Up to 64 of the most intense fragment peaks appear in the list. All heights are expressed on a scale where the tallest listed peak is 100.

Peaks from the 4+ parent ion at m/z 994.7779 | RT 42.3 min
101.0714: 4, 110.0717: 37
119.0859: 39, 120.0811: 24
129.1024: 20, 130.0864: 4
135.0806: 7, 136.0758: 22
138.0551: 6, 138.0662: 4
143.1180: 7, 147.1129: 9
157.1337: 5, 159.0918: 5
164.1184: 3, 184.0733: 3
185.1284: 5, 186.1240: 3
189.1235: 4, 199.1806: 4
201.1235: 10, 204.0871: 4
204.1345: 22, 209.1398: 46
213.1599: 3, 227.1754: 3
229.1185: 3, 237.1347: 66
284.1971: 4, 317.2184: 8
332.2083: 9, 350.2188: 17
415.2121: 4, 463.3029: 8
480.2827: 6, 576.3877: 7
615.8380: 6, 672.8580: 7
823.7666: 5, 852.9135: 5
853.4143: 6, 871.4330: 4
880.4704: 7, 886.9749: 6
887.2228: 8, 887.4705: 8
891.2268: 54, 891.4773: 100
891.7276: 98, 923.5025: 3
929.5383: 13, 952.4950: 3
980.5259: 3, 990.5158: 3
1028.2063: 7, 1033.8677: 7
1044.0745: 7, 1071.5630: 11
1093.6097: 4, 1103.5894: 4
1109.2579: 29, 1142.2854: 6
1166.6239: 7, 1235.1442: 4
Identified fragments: 147.1129 is y1+ +K, 204.1345 is y2+ +G, 317.2184 is y3+ +I, 480.2827 is y4+ +Y, 929.5383 is y16++, 1044.0745 is y19++ +GGD, 1166.6239 is y21++ +NM, 1235.1442 is y22++ +H, 823.7666 is y22+++, 880.4704 is y24+++ +GL, 952.4950 is y26+++ +TD, 1033.8677 is y28+++ +LM, 1071.5630 is y29+++ +I, 1109.2579 is y30+++ +I, 1142.2854 is y31+++ +V, 891.2268 is y32++++ +H, 129.1024 is y1-H2O+, 130.0864 is y1-NH3+, 186.1240 is y2-H2O+, 350.2188 is HVI internal, 463.3029 is HVII internal, 110.0717 is imm H, 136.0758 is imm Y, 891.4773 is y32++++ isotope, 891.7276 is y32++++ 2nd isotope
Putative peptide: RTRHVIILMTDGLHNMGGDPITVIDEIRDLLYIGK with an M+1 precursor
Confidence in the match: 0.60
Other contenders: R[Deamidated]TRHVIILMTDGLHNMGGDPITVIDEIRDLLYIGK [0.20]; RTRHVIILMTDGLHN[Deamidated]MGGDPITVIDEIRDLLYIGK [0.10]
Species: Homo sapiens
Precursor neutral mass: 3975.082 Da (M+1 peak)

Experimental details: organism=Homo sapiens. The sample: material: blood plasma; clinical group: obesity; extract: undepleted plasma digest. Spectra were acquired by HCD fragmentation.